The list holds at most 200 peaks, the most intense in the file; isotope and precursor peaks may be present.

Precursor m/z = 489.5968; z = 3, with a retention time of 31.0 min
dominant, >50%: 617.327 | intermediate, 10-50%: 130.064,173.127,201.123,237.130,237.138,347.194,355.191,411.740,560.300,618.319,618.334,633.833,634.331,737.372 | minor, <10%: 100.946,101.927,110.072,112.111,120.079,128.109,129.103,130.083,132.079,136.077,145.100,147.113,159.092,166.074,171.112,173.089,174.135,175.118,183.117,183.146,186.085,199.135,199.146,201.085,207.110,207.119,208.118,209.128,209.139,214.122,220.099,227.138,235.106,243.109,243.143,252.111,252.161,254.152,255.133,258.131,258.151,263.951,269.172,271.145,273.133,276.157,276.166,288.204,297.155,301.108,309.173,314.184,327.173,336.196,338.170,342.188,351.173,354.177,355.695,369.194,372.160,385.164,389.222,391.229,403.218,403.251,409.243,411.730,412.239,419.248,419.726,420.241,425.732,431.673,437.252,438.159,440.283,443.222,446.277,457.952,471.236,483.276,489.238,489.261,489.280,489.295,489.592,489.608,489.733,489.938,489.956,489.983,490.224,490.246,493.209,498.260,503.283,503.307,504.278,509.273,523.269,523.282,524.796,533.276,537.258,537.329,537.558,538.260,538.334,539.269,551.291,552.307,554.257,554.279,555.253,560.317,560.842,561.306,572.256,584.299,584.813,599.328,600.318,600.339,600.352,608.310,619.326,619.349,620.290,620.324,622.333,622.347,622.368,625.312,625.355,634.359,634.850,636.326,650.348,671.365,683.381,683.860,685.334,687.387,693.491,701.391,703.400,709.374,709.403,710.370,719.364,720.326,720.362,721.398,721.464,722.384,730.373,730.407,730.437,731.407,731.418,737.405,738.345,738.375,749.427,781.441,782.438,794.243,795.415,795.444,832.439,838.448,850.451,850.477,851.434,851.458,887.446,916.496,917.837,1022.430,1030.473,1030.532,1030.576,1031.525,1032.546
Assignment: TVVHNWLGGGVAEK
Confidence: 99%
Modified residues: none; Molecular formula: C66H103N19O19; Calculated mass: 1465.7678 Da; Share of listed intensity explained: 56%; Backbone bonds with an ion: 12 of 13; Observed mass: 1465.769 Da; Order not shown by the fragments: G10-V11
Fragment ions: Imm-H 110.072; y1-18 129.103; y2-17^2 130.064; y1-17 130.083; y1 147.113; Imm-W 159.092; internal LG 171.112; internal AE-28 173.089; a2 173.127; b2-18 183.117; internal VV 199.146; internal AE 201.085; b2 201.123; internal VH-28 209.139; internal GGV 214.122; internal VH 237.138; y5-18^2 243.143; internal HN 252.111; y2-18 258.151; internal GGGV 271.145; y2 276.157; y7^2 309.173; y3 347.194; internal VHN 351.173; b6^2 369.194; b4-18 419.248; b7^2 425.732; b4 437.252; internal NWLG 471.236; parent^3 489.592; y5 503.283; y5 13C 504.278; b5-18 533.276; internal VHNW 537.258; internal VHNW 13C 538.260; internal VHNW 13C2 539.269; b5 551.291; y6 560.300; y6 13C 561.306; y11^2 584.299; y7-18 599.328; y7 617.327; y7 13C 618.334; y12-17^2 625.312; y12^2 633.833; y12^2 13C 634.331; y13^2 683.381; a6 709.374; a6 13C 710.370; b6-18 719.364; b6-18 13C 720.362; y8 730.407; y8 13C 731.407; y8 13C 731.418; b6 737.372; b6 13C 738.375; b7-18 832.439; b7 850.451; b7 13C 851.458; y9 916.496; y10 1030.532; y10 13C 1031.525; y10 13C2 1032.546

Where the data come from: The biological material was derived from Vitis vinifera. The protein sample was treated with trypsin for digestion. The mass spectrometer used for acquisition was TripleTOF 6600.